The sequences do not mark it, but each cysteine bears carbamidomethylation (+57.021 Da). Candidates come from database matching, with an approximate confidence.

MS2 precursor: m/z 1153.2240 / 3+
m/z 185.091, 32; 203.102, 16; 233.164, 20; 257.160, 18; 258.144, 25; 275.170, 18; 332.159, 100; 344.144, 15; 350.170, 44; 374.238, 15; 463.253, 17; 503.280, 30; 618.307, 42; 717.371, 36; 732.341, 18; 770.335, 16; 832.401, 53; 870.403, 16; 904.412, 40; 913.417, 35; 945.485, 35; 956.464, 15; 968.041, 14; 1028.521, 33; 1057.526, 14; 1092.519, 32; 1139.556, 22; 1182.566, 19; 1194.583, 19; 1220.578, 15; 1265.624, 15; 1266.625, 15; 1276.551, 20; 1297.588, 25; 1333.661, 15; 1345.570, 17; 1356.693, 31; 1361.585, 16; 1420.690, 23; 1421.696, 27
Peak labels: 275.170 (y2 +QK) | 374.238 (y3 +V) | 503.280 (y4 +E) | 618.307 (y5 +D) | 717.371 (y6 +V) | 832.401 (y7 +D) | 945.485 (y8 +I) | 1092.519 (y9 +M(+15.99)) | 1220.578 (y10 +Q) | 1333.661 (y11 +L) | 1420.690 (y12 +S) | 203.102 (b2 +TT) | 350.170 (b3 +F) | 463.253 (b4 +I) | 1057.526 (b10) | 1194.583 (b11 +H) | 1265.624 (b12 +A) | 913.417 (b18++) | 257.160 (y2-H2O) | 258.144 (y2-NH3) | 1028.521 (y9-CH4SO) | 1356.693 (y12-CH4SO) | 185.091 (b2-H2O) | 332.159 (b3-H2O) | 904.412 (b18-H2O++) | 344.144 (int VDE) | 1266.625 (b12 13C) | 1421.696 (y12 13C)
Call: TTFIATDGLHHASVGDDSIVSLQM(+15.99)IDVDEVQK
Confidence: secure
PTMs: oxidation on M24
Theoretical neutral mass: 3456.6719 Da
Error: -6.3 ppm
Bonds covered: 18 of 31
Organism: Flavobacterium johnsoniae
Order not shown by the fragments: A5-H10, S13-S18, I19-V20, Q31-K32

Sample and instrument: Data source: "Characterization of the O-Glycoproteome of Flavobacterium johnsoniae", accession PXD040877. Sample organism: Flavobacterium johnsoniae UW101. Sample details: strain: UW101; material: soluble fraction; extract: SDS-PAGE gel bands, trypsin digest. Digestion protease: trypsin. Instrument used: Orbitrap Fusion Lumos.